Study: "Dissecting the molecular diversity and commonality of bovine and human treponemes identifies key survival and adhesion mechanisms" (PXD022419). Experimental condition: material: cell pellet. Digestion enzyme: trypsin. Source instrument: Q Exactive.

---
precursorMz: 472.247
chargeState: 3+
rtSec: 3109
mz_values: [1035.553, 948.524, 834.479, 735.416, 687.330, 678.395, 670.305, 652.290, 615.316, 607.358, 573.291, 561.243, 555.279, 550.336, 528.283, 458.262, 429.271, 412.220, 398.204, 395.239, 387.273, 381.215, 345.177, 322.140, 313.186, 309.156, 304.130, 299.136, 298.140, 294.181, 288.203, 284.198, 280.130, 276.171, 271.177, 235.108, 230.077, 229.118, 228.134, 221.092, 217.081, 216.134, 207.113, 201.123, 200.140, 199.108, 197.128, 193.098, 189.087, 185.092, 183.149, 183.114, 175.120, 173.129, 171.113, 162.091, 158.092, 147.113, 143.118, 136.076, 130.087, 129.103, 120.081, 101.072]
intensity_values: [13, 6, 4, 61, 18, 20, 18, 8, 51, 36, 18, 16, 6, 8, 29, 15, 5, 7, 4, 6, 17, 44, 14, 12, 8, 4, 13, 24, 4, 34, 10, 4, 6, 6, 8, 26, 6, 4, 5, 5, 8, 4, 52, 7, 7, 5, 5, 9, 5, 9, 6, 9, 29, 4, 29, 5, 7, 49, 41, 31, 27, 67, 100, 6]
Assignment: KSELDNLSFSFK - very high, 99%
PTMs: none
Theoretical neutral mass: 1413.7140 Da
Share of listed intensity explained: 47%
Protein: Dentilisin complex subunit PrcA (HMPREF9195_01548, A0AA87NR84)
Neutral mass: 1413.719 Da
Stretches of unproven order: K1-S2
Interpreted peaks:
120.081  F immonium
129.103  y1-H2O
615.316  y5
147.113  y1
381.215  y3
294.181  y2
528.283  y4
130.087  y1-NH3
687.330  b6
670.305  b6-NH3
573.291  b5
458.262  b4
345.177  b3
304.130  int SFS-H2O
322.140  int SFS
555.279  b5-H2O
276.171  y2-H2O
199.108  b2-NH3
216.134  b2
Another precursor seems to contribute: AVLPSNVGAGYVLR (3+), giving b2 171.113, y1 175.120, b3 284.198, y2 288.203, y3 387.273, y4 550.336, y5 607.358, y6 678.395, y7 735.416, y9 948.524